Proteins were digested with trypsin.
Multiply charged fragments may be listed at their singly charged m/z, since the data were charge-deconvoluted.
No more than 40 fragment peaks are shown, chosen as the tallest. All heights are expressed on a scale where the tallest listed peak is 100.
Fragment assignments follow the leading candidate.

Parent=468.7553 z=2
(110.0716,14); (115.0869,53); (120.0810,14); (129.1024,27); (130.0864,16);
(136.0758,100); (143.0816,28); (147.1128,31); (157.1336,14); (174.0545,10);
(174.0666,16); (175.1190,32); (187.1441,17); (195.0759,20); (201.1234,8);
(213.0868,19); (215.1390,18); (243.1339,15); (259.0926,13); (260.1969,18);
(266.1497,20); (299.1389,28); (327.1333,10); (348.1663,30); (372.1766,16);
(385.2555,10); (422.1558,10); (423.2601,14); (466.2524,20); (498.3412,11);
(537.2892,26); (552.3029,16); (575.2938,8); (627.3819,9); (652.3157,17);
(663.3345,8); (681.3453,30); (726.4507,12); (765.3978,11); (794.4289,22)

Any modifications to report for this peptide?
None.

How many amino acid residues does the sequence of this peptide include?
The peptide is 8 residues long.

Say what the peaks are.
{"y1 +K": 147.1128, "y2 +L": 260.1969, "y3 +Y": 423.2601, "y4 +E": 552.3029, "y5 +E": 681.3453, "y6 +L": 794.4289, "b2 +AA": 143.0816, "y1-H2O": 129.1024, "y1-NH3": 130.0864, "y5-H2O": 663.3345, "a2": 115.0869, "int. LE-CO": 215.1390, "int. LE": 243.1339, "int. EE": 259.0926, "int. LEE": 372.1766, "int. EEY": 422.1558, "immonium Y": 136.0758}

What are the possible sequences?
AALEEYLK
Estimated probability: 99%
Could also be: none close

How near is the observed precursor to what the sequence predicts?
Since the calculated m/z is 468.7555, the error works out to -0.4 ppm.

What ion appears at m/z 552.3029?
The ion y4 accounts for m/z 552.3029: the last 4 residues (EYLK), charge 1+.

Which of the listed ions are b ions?
b2.